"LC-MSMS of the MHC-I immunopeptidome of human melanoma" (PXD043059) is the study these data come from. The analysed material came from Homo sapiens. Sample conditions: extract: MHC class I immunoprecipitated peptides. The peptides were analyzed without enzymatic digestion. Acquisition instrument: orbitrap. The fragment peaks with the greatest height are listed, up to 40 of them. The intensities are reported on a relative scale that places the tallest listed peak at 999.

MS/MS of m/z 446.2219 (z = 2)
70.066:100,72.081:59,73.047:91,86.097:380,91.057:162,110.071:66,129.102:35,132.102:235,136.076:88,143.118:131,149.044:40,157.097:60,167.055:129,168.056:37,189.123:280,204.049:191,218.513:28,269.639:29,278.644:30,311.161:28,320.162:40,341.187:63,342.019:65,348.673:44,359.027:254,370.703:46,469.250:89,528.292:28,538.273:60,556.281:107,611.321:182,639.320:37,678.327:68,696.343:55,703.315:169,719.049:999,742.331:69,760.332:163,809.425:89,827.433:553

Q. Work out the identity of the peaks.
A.
| m/z | ion |
|---|---|
| 132.102 | y(1) |
| 189.123 | y(2) |
| 341.187 | b(3) |
| 469.250 | b(4) |
| 556.281 | b(5) |
| 278.644 | b(5)++ |
| 703.315 | b(6) |
| 760.332 | b(7) |
| 538.273 | b(5)-H2O |
| 269.639 | b(5)-H2O++ |
| 639.320 | b(6)-CH4SO |
| 696.343 | b(7)-CH4SO |
| 742.331 | b(7)-H2O |
| 157.097 | a(2) |
| 70.066 | imm. P |
| 86.097 | imm. L/I |

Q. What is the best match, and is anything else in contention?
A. SPRQSM[Oxidation]GL - 99%

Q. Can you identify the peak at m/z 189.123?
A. m/z 189.123: y(2), the last 2 residues (GL), charge 1+.

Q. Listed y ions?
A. y1 and y2.